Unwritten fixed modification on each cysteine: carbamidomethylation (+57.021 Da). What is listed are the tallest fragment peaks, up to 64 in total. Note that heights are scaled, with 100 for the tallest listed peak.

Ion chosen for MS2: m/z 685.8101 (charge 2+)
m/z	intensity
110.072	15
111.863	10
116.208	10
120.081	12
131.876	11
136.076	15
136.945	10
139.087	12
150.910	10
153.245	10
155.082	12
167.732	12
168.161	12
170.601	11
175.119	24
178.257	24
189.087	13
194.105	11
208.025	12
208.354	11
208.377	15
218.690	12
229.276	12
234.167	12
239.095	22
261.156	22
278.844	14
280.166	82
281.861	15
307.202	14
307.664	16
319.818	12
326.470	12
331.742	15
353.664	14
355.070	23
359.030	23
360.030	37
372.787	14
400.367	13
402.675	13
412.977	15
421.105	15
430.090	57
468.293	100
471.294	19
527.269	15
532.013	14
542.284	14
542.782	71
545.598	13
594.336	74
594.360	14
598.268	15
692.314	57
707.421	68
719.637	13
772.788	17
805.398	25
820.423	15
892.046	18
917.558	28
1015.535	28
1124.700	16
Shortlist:
- STS(+79.97)PIIGS(+79.97)PPVR	99%
Formula: C53H93N15O23P2
Error: +0.9 ppm
Intensity explained: 35%
Bonds covered: 6 of 11
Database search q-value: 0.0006
Taxon: Mus musculus
Assigned peaks:
468.293,y4
594.336,y6-H3PO4
542.782,y10-H3PO4 2+
707.421,y7-H3PO4
692.314,y6
1015.535,y9
917.558,y9-H3PO4
805.398,y7
175.119,y1
189.087,b2

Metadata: Species sampled: Mus musculus. Sample conditions: material: cerebellar neural progenitor cells (primary culture); extract: phosphopeptides. Proteins were digested with trypsin. These spectra were measured on LTQ Orbitrap Elite.